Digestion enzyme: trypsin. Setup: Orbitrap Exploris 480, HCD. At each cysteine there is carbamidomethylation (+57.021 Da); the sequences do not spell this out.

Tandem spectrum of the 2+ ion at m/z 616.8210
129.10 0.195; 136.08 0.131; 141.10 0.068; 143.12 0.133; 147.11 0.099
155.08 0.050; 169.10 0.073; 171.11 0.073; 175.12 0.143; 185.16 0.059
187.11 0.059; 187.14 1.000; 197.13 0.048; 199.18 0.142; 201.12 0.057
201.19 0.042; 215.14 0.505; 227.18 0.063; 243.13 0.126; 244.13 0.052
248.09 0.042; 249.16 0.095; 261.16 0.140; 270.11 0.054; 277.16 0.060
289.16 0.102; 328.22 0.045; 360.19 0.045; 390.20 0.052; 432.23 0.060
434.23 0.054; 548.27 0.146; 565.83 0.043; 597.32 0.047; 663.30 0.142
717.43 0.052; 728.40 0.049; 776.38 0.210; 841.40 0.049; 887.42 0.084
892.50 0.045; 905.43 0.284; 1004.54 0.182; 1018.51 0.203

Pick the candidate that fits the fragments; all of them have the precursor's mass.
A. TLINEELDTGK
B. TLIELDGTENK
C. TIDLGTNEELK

Candidate B, TLIELDGTENK.

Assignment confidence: 0.99
Interpreted peaks: 147.11 (y1) | 261.16 (y2) | 390.20 (y3) | 548.27 (y5) | 663.30 (y6) | 776.38 (y7) | 905.43 (y8) | 1018.51 (y9) | 215.14 (b2) | 328.22 (b3) | 129.10 (y1-H2O) | 244.13 (y2-NH3) | 887.42 (y8-H2O) | 197.13 (b2-H2O) | 187.14 (a2) | 199.18 (internal LI-CO) | 227.18 (internal LI) | 243.13 (internal IE)